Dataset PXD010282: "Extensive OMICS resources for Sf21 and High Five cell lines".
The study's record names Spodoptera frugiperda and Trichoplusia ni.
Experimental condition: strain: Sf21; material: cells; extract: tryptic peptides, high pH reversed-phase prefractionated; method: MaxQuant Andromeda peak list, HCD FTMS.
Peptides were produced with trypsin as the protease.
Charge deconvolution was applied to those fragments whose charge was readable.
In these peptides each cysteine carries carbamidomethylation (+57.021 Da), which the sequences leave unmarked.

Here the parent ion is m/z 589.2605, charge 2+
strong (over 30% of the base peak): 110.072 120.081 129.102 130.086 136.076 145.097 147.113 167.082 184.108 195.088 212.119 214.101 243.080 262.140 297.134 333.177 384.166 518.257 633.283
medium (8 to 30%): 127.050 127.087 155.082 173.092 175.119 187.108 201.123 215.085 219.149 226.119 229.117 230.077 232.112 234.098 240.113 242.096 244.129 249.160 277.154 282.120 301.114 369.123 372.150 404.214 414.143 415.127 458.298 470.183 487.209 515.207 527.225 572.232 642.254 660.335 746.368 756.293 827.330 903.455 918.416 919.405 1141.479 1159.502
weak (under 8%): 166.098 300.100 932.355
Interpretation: QMGDIDNAADK [very strong, 99%]
Formula: C46H76N14O20S | Theoretical neutral mass: 1176.5081 Da | Mass error: -1.4 ppm | Share of listed intensity explained: 38% | Residues whose order the peaks leave open: Q1-M2, G3-D4
Matched peaks:
147.113 → y(1)
262.140 → y(2)
333.177 → y(3)
404.214 → y(4)
518.257 → y(5)
633.283 → y(6)
746.368 → y(7)
918.416 → y(9)
129.102 → y(1)-H2O
130.086 → y(1)-NH3
244.129 → y(2)-H2O
242.096 → b(2)-H2O
243.080 → b(2)-NH3
300.100 → b(3)-NH3
414.143 → b(4)-H2O
415.127 → b(4)-NH3
527.225 → b(5)-H2O
642.254 → b(6)-H2O
756.293 → b(7)-H2O
827.330 → b(8)-H2O
232.112 → a(2)
301.114 → int DNA
372.150 → int DNAA